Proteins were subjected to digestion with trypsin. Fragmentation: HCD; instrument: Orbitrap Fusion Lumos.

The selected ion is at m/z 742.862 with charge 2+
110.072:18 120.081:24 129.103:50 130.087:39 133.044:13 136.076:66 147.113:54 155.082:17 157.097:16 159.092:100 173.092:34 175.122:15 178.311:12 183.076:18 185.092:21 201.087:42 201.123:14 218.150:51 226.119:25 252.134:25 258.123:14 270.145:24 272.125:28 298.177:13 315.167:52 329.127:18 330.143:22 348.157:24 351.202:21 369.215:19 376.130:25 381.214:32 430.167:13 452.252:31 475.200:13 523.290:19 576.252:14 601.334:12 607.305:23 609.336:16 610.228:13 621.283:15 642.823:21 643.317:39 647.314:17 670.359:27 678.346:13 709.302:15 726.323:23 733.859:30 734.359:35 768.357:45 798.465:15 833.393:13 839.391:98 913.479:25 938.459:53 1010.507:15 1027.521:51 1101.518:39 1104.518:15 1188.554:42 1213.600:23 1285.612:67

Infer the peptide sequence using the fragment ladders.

The uncharged mass of the precursor at m/z 742.862 (2+) is 1483.709 Da.

Start at 19.018 (water plus a proton) and follow the y series from the C-terminus:
y1 147.113: +128.095 = K
y2 218.150: +71.037 = A
y3 381.214: +163.064 = Y
y4 452.252: +71.038 = A
y5 523.290: +71.038 = A
y6 670.359: +147.069 = F
y8 913.479: +243.120 = a gap that fits D + K, or G + W, or R + S (order open)
y9 1027.521: +114.042 = N
y10 1213.600: +186.079 = W
End of the y ladder to MH+: 271.12 = a gap that fits D + R (order open)

b series from the N-terminal end, starting value H+ (1.007):
b2 201.087: +200.080 = a gap that fits A + E (order open)
b3 272.125: +71.038 = A
b 1104.518: +832.393 = a gap of unknown composition
Delta mass, final b ion to full peptide (MH+ minus water): 362.19 = a gap of unknown composition

Reading, N- to C-terminus: [200.080 Da]AWN[243.120 Da]FAAYAK (unresolved stretches are given as masses).

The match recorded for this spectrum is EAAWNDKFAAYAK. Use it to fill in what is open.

EA weighs 200.080, for the gap of 200.080.
DK weighs 243.122, for the gap of 243.120.
Whole peptide: calculated 1483.710 Da, measured 1483.709.

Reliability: 99%
Peak assignments: 147.11 -> y_1; 218.15 -> y_2; 381.21 -> y_3; 452.25 -> y_4; 523.29 -> y_5; 670.36 -> y_6; 913.48 -> y_8; 1027.52 -> y_9; 1213.60 -> y_10; 607.31 -> y_10++; 642.82 -> y_11++; 678.35 -> y_12++; 201.09 -> b_2; 272.13 -> b_3; 1104.52 -> b_10; 129.10 -> y_1-H2O; 130.09 -> y_1-NH3; 201.12 -> y_2-NH3; 183.08 -> b_2-H2O; 173.09 -> a_2; 733.86 -> p-H2O++; 258.12 -> int AW; 120.08 -> imm. F; 136.08 -> imm. Y; 159.09 -> imm. W; 734.36 -> p-H2O++ iso1